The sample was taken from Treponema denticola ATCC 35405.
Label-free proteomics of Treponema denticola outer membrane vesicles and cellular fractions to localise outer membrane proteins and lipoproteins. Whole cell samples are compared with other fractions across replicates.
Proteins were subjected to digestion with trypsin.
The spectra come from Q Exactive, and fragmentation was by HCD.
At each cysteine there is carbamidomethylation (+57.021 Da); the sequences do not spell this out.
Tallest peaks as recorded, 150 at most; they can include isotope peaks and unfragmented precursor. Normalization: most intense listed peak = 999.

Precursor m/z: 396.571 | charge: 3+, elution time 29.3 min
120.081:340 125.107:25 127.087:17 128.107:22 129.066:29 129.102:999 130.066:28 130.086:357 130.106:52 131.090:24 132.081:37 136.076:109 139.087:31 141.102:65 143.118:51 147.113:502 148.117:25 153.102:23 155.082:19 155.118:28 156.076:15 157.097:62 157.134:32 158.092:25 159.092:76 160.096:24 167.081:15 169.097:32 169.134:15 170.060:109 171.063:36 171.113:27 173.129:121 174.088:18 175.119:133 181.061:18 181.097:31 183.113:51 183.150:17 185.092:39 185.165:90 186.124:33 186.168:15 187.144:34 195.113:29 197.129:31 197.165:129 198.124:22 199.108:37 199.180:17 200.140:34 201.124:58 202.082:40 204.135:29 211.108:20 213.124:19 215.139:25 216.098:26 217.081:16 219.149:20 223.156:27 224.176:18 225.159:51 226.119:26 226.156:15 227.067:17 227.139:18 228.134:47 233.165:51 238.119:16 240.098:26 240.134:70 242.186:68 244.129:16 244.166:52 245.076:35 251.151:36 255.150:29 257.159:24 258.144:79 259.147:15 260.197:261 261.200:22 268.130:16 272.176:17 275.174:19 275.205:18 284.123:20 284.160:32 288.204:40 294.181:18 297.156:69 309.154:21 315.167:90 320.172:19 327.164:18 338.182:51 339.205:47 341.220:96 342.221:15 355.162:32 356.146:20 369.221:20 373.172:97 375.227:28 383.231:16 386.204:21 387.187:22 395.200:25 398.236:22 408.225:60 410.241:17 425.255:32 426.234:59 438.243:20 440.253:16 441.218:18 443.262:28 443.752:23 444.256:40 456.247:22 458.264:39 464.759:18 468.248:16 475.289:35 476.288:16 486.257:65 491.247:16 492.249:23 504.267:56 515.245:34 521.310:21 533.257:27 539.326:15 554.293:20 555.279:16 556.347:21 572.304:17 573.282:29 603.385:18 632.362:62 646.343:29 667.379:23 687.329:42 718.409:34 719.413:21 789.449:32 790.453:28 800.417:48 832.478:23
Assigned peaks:
147.113 → y1
260.197 → y2
375.227 → y3
504.267 → y4
632.362 → y5
832.478 → y7
242.186 → b2
443.262 → b4
556.347 → b5
464.759 → b8²⁺
129.102 → y1-H2O
130.086 → y1-NH3
486.257 → y4-H2O
408.225 → y7-NH3²⁺
224.176 → b2-H2O
225.159 → b2-NH3
339.205 → b3-NH3
425.255 → b4-H2O
426.234 → b4-NH3
398.236 → b7-H2O²⁺
456.247 → b8-NH3²⁺
297.156 → int LNS-H2O
315.167 → int LNS
355.162 → int KED-H2O
373.172 → int KED
458.264 → int SIKE
130.106 → y1-H2O+i
131.090 → y1-NH3+i
148.117 → y1+i
261.200 → y2+i
Match: KLNSIKEDIK
Posterior probability: 99%
Modified residues: none; Theoretical neutral mass: 1186.6921 Da; Explained intensity: 43%; Bond coverage: 8 of 9; From protein: DUF4954 domain-containing protein (TDE_0846, Q73PF3); Protein's organism: Treponema denticola; Precursor neutral mass: 1186.691 Da
Looks chimeric with: VLSPADKTNIK, 3+, precursor 395.90. Ions: y4 475.289, y5 603.385, y6 718.409, y7 789.449